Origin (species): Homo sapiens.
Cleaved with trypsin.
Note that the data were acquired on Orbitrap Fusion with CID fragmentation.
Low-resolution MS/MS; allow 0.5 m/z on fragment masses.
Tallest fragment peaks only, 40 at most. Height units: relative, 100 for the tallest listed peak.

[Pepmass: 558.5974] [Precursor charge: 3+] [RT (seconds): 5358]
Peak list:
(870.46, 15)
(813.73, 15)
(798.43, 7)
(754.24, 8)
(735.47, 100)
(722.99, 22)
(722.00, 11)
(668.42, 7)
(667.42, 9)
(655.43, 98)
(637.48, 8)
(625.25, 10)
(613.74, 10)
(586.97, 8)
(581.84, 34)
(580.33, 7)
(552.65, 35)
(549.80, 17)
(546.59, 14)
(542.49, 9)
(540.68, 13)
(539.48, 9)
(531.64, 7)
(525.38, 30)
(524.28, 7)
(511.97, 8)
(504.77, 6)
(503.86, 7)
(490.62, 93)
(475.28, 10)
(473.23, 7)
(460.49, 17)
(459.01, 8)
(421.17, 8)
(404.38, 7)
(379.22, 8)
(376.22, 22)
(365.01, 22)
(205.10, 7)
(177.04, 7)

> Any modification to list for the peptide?
Affirmative: carbamidomethylation on C3 and a TMT 6/10/11-plex tag on K11.

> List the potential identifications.
GFC[Carbamidomethyl]FLEYEDHK[TMT6plex] 99%

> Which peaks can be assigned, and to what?
177.04 (a2); 205.10 (b2); 365.01 (b3); 376.22 (y1); 379.22 (y4++); 459.01 (b7++); 460.49 (y5++); 490.62 (y9+++); 525.38 (y6++); 539.48 (y10+++); 552.65 (p-H2O+++); 581.84 (y7++); 625.25 (b5); 655.43 (y8++); 735.47 (y9++); 754.24 (b6)